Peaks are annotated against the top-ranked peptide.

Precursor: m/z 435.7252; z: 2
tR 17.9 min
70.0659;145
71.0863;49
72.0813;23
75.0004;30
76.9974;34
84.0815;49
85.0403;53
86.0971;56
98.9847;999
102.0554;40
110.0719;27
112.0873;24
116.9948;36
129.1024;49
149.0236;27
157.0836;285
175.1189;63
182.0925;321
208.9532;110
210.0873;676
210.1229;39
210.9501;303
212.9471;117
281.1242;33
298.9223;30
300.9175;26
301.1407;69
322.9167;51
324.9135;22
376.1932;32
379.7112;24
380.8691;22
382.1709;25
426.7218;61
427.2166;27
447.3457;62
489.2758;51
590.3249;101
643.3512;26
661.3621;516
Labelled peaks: no ion series assigned
Proposed peptide: no peptide assigned

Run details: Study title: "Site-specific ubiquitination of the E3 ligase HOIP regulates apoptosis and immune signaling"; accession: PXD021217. Taxonomy: Homo sapiens. Experimental condition: strain: HEK293T; material: cells; extract: GST-linear TUBE pulldown, in-gel tryptic digest. The proteins underwent trypsin digestion. The instrument in this experiment was Q Exactive; ions were fragmented by HCD.